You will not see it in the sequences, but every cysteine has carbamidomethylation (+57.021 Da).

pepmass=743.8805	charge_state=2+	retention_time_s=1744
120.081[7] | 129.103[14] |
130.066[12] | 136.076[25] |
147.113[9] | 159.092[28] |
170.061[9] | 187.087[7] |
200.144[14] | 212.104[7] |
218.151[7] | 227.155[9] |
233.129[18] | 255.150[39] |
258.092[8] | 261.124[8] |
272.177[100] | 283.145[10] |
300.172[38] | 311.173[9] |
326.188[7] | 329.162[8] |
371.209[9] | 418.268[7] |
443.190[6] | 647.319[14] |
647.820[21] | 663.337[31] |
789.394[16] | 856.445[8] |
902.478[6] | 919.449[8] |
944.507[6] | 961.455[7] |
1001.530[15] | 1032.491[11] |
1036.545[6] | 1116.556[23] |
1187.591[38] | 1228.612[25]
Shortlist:
#1 WLAN[Deamidated]GAQPTETVAK (confident)
Formula: C66H103N17O22
Calculated mass: 1485.7464 Da
Error: +0.1 ppm
Bonds covered: 7 of 13
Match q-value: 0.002
Order taken from the database: W1-L2, A6-E10, T11-V12
Peak assignments: y1-H2O = 129.103; y1 = 147.113; imm(W) = 159.092; y2 = 218.151; a2 = 272.177; b2 = 300.172; b3 = 371.209; y4 = 418.268; y8-NH3 = 856.445; y9 = 944.507; y10 = 1001.530; y11 = 1116.556; y12 = 1187.591

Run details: Sample conditions: organism: mouse cecal microbiota; treatment: 100% U-13C glucose labelling; medium: deoxygenated M9 medium with 0.3 g/L sodium thioglycolate; setting: anaerobic incubation. Digested with trypsin. Instrument and fragmentation method: Orbitrap Fusion Lumos, HCD.